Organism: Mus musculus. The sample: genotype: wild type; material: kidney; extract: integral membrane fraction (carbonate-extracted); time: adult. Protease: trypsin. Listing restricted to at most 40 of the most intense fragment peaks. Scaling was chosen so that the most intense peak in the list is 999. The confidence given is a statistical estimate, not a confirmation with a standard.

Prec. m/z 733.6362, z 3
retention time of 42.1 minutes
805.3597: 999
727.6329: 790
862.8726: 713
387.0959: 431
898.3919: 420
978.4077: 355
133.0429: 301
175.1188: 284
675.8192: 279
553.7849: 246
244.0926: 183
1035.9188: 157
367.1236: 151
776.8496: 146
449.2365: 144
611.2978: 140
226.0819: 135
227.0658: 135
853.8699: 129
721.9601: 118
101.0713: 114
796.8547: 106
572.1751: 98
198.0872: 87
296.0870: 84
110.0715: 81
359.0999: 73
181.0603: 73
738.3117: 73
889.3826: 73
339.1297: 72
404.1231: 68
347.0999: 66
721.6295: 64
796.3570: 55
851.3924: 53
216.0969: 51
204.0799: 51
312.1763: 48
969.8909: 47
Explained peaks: 175.1188 [y1+]; 312.1763 [y2+]; 449.2365 [y3+]; 738.3117 [y5+]; 851.3924 [y6+]; 553.7849 [y8++]; 611.2978 [y9++]; 675.8192 [y10++]; 776.8496 [y12++]; 805.3597 [y13++]; 862.8726 [y14++]; 898.3919 [y15++]; 978.4077 [y16++]; 1035.9188 [y17++]; 244.0926 [b2+]; 404.1231 [b3+]; 796.3570 [y13-H2O++]; 853.8699 [y14-H2O++]; 889.3826 [y15-H2O++]; 969.8909 [y16-NH3++]; 226.0819 [b2-H2O+]; 227.0658 [b2-NH3+]; 387.0959 [b3-NH3+]; 572.1751 [b5-H2O+]; 101.0713 [a1+]; 216.0969 [a2+]; 727.6329 [precursor-H2O+++]; 347.0999 [internal DC(cam)A]; 110.0715 [immonium H]; 133.0429 [immonium C(cam)]
Shortlist: {"QDC(cam)ADGSDEDRVLC(cam)EHHR": 0.99}
Modifications: carbamidomethylation on C3 and carbamidomethylation on C14
Precursor error: +0.1 ppm
Species: Mus musculus
Precursor neutral mass: 2197.887 Da